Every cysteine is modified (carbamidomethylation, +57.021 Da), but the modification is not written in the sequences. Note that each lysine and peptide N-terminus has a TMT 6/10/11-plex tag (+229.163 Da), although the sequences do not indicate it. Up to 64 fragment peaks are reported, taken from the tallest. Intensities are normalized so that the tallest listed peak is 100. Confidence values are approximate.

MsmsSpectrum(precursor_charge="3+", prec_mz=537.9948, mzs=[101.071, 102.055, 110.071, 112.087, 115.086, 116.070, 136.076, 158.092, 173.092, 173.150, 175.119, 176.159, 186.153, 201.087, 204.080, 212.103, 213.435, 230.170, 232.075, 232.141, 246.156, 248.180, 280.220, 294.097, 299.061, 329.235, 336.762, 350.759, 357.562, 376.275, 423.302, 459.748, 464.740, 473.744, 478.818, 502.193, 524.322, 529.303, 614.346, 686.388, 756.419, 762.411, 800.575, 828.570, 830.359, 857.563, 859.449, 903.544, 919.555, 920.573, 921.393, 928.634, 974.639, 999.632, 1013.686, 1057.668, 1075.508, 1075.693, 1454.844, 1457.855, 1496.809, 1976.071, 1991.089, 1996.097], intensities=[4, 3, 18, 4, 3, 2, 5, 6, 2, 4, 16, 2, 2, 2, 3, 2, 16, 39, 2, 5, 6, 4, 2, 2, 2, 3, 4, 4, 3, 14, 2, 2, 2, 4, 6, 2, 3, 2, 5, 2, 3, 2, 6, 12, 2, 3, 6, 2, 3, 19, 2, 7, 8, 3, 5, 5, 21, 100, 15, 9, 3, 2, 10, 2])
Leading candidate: QQQAAPNLRK (90%)
Modified residues: only the fixed ones
Calculated monoisotopic mass: 1610.9622 Da
Precursor error: +0.2 ppm
Matched intensity: 15%
From protein: Ribosome biogenesis protein BMS1 homolog (BMS1, Q14692)
Position in protein: 682-691
Protein's organism: Homo sapiens
Observed mass: 1610.963 Da
Peak assignments: 101.071 (imm Q), 112.087 (imm R-NH3), 230.170 (whole tag), 376.275 (y1+), 614.346 (b3+), 756.419 (b5+)

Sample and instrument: Sampled organism(s): Homo sapiens. The sample: material: esophageal biopsy; multiplexed: Barrett's esophagus, paired adjacent normal and non-Barrett's control biopsies. The protein sample was treated with trypsin for digestion. The mass spectrometer was Q Exactive HF-X. Peaks come from MaxQuant's processed lists, in which most multiply charged fragments are given as 1+.